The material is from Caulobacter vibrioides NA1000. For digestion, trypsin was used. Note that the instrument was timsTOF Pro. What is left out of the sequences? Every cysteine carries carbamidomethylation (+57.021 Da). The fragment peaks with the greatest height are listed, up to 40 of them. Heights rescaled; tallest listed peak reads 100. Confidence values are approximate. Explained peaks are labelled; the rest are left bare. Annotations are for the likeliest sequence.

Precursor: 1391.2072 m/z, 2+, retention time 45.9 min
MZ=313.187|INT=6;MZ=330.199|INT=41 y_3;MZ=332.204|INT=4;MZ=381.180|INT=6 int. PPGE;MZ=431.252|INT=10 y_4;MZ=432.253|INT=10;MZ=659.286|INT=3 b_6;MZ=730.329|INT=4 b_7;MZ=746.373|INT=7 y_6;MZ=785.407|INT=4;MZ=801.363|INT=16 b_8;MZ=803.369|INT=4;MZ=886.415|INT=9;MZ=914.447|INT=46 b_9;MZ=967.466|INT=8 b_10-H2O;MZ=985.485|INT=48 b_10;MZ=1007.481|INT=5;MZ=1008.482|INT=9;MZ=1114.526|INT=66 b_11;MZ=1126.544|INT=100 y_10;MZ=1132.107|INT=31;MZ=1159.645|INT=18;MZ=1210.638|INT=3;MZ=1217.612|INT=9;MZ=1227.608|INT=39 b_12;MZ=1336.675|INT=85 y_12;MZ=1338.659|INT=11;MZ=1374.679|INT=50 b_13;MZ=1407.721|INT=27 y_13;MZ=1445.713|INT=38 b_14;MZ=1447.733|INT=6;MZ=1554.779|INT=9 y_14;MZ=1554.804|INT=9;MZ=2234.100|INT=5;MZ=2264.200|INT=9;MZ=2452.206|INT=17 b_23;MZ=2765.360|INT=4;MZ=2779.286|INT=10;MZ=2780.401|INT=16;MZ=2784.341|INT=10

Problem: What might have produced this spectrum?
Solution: VEDVTDAALAEIFAPLPPGEEWTPLT [good]

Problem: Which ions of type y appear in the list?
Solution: y3, y4, y6, y10, y12, y13 and y14.